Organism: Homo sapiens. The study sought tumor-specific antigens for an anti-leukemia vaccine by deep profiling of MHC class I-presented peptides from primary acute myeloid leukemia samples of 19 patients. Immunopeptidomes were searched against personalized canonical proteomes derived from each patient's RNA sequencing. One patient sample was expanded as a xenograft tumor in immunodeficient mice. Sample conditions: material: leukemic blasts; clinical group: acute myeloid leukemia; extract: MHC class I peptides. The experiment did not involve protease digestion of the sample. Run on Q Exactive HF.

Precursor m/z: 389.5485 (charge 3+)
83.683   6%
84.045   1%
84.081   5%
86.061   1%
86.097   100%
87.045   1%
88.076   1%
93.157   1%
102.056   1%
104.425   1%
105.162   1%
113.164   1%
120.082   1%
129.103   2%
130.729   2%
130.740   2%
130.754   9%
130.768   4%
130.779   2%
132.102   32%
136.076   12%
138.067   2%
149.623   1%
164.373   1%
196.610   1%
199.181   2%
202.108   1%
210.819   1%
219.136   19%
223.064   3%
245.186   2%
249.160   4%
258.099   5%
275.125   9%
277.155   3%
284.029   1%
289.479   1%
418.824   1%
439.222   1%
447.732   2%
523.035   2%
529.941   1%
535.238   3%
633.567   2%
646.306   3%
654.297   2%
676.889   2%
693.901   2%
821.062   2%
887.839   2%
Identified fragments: 132.102 y1; 245.186 y2; 275.125 b2; 138.067 b2(2+); 646.306 b5; 249.160 internal-YL-CO; 277.155 internal-YL; 84.045 imm. E-H2O; 84.081 imm. K-NH3; 86.097 imm. L/I; 102.056 imm. E; 136.076 imm. Y
Candidate: HHENKYLLL, probability 95%
Modified residues: none; Protein: Short transient receptor potential channel 4-associated protein (TRPC4AP, Q8TEL6)